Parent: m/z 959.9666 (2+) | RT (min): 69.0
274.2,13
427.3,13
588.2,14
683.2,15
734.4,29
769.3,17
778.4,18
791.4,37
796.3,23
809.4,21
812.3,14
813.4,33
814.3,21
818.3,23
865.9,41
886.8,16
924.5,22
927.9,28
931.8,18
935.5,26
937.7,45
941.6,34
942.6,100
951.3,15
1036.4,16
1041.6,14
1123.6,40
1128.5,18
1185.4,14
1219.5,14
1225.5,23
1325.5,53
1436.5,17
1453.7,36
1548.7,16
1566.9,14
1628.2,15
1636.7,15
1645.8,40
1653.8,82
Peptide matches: {"(+57.02)-HASLQTTSTGSGPFTDVR": 0.60, "H(+57.02)ASLQTTSTGSGPFTDVR": 0.15}
Annotated peaks (top candidate):
274.2,y2
734.4,y6
791.4,y7
935.5,y9
1036.4,y10
1123.6,y11
1325.5,y13
1453.7,y14
1566.9,y15
1653.8,y16
796.3,b7
1041.6,b10
1128.5,b11
1645.8,b16
778.4,b7-H2O
951.3,precursor-H2O^2+

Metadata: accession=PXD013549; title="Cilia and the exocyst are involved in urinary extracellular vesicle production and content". Organism: Canis lupus familiaris. Recorded for this sample: strain: MDCK; material: extracellular vesicles from conditioned medium; medium: MEM with 5% exosome-depleted FBS; extract: ultracentrifugation pellet, tryptic digest. Protease: trypsin. The experiment used LTQ Orbitrap Elite as its mass spectrometer. MS2 resolution: low (0.5 m/z tolerance).